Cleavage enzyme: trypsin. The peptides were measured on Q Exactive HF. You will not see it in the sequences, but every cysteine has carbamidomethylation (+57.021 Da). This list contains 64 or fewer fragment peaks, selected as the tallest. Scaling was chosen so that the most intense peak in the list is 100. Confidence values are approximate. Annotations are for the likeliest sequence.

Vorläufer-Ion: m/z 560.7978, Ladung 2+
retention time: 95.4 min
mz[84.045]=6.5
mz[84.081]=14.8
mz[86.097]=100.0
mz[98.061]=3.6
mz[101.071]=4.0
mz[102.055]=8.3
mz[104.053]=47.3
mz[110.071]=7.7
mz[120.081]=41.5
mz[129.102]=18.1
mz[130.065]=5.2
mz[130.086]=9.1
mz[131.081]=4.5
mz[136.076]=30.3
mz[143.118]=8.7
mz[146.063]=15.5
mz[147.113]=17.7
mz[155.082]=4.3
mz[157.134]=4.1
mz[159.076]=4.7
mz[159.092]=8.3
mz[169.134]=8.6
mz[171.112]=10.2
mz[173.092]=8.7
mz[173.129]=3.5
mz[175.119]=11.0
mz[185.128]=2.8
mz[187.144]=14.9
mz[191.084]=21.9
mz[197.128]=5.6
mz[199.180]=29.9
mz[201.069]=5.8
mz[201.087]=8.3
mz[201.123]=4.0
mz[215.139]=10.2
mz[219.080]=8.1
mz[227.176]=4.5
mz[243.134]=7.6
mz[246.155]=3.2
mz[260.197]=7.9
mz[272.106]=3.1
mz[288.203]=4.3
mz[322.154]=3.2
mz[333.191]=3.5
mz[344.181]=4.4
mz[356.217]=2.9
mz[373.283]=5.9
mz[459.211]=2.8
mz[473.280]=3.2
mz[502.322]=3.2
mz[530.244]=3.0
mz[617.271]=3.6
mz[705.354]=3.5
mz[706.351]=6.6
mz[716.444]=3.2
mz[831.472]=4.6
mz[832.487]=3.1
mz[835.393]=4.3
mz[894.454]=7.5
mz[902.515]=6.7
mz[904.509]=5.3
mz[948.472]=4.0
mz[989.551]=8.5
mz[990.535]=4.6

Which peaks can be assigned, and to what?
y1 +K	147.11
y2 +L	260.20
y3 +L	373.28
y4 +E	502.32
y6 +TL	716.44
y7 +D	831.47
y8 +A	902.52
y9 +S	989.55
b2 +MS	219.08
y1-H2O	129.10
y1-NH3	130.09
b2-H2O	201.07
b3-H2O	272.11
a2	191.08
internal TLE	344.18
internal LEL	356.22
internal DTLE	459.21
imm(E-H2O)	84.05
imm(K-NH3)	84.08
imm(L/I)	86.10
imm(E)	102.06
imm(M)	104.05

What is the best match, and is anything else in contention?
MSADTLELLK - 99%

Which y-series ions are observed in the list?
y1, y2, y3, y4, y6, y7, y8 and y9.

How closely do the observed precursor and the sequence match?
The error is -3.1 ppm, given a calculated m/z of 560.7996.

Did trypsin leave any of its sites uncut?
No, none.